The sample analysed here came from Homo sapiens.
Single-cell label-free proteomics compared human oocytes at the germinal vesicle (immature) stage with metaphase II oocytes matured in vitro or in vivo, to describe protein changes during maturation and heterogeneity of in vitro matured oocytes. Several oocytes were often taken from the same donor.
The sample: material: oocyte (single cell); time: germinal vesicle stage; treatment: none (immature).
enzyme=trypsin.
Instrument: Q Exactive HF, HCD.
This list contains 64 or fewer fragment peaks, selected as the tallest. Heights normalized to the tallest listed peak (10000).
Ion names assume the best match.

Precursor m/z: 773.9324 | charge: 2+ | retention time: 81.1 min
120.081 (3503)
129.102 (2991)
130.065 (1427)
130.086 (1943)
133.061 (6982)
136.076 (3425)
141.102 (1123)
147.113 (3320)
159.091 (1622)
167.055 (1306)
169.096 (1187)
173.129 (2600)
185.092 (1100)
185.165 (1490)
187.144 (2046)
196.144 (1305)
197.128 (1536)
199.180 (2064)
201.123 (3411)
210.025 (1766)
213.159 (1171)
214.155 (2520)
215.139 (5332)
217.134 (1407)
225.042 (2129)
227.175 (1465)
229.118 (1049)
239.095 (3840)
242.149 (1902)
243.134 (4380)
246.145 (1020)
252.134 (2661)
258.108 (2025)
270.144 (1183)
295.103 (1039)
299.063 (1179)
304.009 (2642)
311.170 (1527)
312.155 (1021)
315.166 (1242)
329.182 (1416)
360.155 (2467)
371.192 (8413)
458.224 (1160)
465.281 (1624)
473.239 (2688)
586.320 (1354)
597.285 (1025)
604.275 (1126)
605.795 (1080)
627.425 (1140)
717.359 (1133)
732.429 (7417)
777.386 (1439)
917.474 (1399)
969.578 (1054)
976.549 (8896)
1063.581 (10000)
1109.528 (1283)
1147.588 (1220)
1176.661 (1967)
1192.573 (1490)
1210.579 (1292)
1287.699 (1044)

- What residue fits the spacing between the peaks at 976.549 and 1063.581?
  The separation is 87.032, consistent with serine (S) at residue mass 87.032.

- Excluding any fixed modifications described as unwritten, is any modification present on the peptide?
  No.

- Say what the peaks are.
  120.081: F immonium, 129.102: y1-H2O+, 130.086: y1-NH3+, 147.113: y1+, 215.139: a2+, 243.134: b2+, 311.170: int(QIS-H2O), 329.182: int(QIS), 360.155: int(PFD), 371.192: b3+, 458.224: int(EQIS), 473.239: int(PFDL), 586.320: int(PFDLI), 604.275: int(PFPFD), 717.359: int(PFPFDL), 732.429: y6+, 976.549: y8+, 1063.581: y9+, 1176.661: y10+, 1287.699: y11-NH3+

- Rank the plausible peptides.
  LEQISPFPFDLIK, 0.99

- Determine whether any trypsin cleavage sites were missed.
  No site was missed.